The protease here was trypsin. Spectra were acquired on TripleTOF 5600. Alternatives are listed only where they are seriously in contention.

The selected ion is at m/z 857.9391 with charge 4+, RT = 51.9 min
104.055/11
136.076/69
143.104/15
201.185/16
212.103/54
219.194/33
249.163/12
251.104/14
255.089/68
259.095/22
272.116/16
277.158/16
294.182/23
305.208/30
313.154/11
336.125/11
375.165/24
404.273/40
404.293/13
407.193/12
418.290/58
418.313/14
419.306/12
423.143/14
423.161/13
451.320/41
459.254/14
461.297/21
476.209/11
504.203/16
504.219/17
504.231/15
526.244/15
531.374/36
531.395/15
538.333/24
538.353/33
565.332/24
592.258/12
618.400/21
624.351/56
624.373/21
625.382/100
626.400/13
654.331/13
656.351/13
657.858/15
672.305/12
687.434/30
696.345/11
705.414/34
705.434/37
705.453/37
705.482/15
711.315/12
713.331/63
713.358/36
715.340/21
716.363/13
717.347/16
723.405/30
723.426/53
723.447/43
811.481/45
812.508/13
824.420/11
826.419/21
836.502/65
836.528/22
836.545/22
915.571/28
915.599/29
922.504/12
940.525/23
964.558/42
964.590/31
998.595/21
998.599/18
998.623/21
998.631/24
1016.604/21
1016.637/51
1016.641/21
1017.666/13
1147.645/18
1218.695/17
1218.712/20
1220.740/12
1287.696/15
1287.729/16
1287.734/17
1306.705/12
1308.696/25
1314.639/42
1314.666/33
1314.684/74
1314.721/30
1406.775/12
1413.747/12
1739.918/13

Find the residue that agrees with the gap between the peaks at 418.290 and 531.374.
The distance between the peaks is 113.084, which fits the residue mass of leucine or isoleucine (L/I), 113.084.

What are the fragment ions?
625.382 y3; 1314.684 y9; 136.076 imm(Y); 418.290 b1; 1016.637 b7; 811.481 y5; 451.320 y1; 705.453 b4; 531.374 b2; 538.353 y2; 305.208 cleaved tag; 687.434 b4-H2O; 915.571 b6; 375.165 int PNY; 940.525 y6; 618.400 b3; 998.623 b7-H2O; 1218.712 b9; 1147.645 b8; 1287.729 b10-H2O; 504.203 int PNYE; 657.858 y9^2; 1739.918 b14; 1413.747 y10; 922.504 y6-H2O; 104.055 imm(M); 336.125 int YGD

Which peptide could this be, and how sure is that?
[iTRAQ8plex]-LISSPLTMASYGDVIYVPNYESVSSK[iTRAQ8plex]
Match confidence: 0.99

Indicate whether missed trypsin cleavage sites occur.
Missed cleavages: none.